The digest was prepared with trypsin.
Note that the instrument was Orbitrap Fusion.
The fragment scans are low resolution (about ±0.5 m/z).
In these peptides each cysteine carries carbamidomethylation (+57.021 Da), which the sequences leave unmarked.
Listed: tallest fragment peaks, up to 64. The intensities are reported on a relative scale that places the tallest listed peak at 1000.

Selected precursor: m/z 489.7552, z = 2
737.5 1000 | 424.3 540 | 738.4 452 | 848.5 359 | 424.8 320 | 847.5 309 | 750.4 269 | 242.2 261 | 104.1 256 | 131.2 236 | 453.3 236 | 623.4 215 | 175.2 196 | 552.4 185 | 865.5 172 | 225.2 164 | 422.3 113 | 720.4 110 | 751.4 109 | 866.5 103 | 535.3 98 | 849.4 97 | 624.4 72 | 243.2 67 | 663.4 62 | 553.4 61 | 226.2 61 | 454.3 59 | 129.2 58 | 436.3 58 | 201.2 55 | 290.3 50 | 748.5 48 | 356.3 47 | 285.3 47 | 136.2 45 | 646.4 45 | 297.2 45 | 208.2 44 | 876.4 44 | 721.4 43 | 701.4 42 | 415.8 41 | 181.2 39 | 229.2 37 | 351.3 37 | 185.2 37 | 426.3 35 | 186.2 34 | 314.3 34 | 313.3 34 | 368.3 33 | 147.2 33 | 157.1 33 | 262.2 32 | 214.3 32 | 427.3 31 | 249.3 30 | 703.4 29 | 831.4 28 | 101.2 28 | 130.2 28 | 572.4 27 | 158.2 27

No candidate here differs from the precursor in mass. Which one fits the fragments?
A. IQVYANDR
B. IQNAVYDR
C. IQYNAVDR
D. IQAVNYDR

Answer: B

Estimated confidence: 99%
Labelled peaks:
y1: 175.2
y2: 290.3
y3: 453.3
y4: 552.4
y5: 623.4
y6: 737.5
y7: 865.5
b2: 242.2
b3: 356.3
b4: 427.3
y1-H2O: 157.1
y3-NH3: 436.3
y4-NH3: 535.3
y6-NH3: 720.4
y7-NH3: 848.5
y7-H2O++: 424.3
b2-NH3: 225.2
a2: 214.3
immonium Y: 136.2
y3 M+1: 454.3
y4 M+1: 553.4
y5 M+1: 624.4
y6-NH3 M+1: 721.4
y6 M+1: 738.4
y7-NH3 M+1: 849.4
y7 M+1: 866.5